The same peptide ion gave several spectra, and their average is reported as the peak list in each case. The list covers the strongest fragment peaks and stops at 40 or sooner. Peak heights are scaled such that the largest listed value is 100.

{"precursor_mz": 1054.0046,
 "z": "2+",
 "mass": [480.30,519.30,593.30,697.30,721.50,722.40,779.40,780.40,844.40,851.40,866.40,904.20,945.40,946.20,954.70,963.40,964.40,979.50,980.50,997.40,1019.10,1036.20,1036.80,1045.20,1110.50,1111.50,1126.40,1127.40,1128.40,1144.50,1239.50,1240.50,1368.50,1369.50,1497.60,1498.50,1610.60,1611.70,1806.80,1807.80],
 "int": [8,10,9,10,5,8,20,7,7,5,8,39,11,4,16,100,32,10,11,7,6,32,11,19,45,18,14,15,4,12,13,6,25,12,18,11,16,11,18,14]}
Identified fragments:
519.30	y4
779.40	y6 +PY
866.40	y7 +S
963.40	y8 +P
1110.50	y9 +F
1239.50	y10 +E
1368.50	y11 +E
1497.60	y12 +E
1610.60	y13 +L
1806.80	y15 +PV
904.20	y15^2
954.70	y16^2 +T
997.40	b9
1144.50	b10 +F
480.30	b5-NH3
593.30	b6-NH3
721.50	b7-H2O
722.40	b7-NH3
851.40	b8-NH3
979.50	b9-H2O
980.50	b9-NH3
1126.40	b10-H2O
1127.40	b10-NH3
945.40	y8-H2O or y16-H2O^2
1045.20	prec-H2O^2
780.40	y6 isotope
964.40	y8 isotope
1111.50	y9 isotope
1128.40	b10-NH3 isotope
1240.50	y10 isotope
1369.50	y11 isotope
1498.50	y12 isotope
1611.70	y13 isotope
1807.80	y15 isotope
Likeliest peptide: QATPVLEEEFPSPYWGEK [firm]
Modified residues: none; Formula: C98H139N21O31; Calculated monoisotopic mass: 2105.9946 Da; Share of listed intensity explained: 89%; Taxon: Schizosaccharomyces pombe; Order not fixed by the main ion series: Q1-A2, P4-V5, P13-Y14, W15-K18

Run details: Taxonomy: Schizosaccharomyces pombe. Fragmentation | CID. MS2 resolution: low (0.5 m/z tolerance).